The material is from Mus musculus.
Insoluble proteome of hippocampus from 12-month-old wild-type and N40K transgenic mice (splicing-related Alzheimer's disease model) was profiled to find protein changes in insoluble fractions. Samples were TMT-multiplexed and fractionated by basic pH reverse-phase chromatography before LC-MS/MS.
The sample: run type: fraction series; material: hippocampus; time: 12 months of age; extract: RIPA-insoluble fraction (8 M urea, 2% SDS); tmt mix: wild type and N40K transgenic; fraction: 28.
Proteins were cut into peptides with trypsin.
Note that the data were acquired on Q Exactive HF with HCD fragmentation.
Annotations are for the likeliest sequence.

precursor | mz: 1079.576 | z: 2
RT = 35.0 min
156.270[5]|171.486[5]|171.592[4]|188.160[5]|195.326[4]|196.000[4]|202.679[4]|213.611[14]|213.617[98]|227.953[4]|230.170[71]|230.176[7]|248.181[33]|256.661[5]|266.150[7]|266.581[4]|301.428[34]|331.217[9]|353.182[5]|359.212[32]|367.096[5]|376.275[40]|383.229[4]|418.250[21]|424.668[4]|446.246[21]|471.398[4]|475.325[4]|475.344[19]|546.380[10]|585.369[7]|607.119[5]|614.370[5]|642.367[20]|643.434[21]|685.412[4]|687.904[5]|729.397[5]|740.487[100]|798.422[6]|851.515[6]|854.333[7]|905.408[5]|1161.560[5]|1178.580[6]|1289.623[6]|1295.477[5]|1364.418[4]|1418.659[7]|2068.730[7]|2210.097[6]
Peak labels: 376.275 y1+ +K[+229.1629] | 475.344 y2+ +V | 546.380 y3+ +A | 643.434 y4+ +P | 740.487 y5+ +P | 359.212 b1+ +[+229.1629]-E | 446.246 b2+ +S | 642.367 b4+ +PV | 729.397 b5+ +S | 1161.560 b10+ | 1289.623 b11+ +Q | 1418.659 b12+ +E | 851.515 y6-H2O+ | 798.422 b6-H2O+ | 331.217 a1+ | 418.250 a2+ | 614.370 a4+ | 266.150 int PPA | 230.170 cleaved tag
What it could be:
1) [+229.1629]-ESPVSSSSGNQEPPAVK[+229.1629] - high, 99%
PTMs: a TMT 6/10/11-plex tag on the N-terminus and a TMT 6/10/11-plex tag on K17
Calculated mass: 2157.1319 Da
Measured neutral mass: 2157.137 Da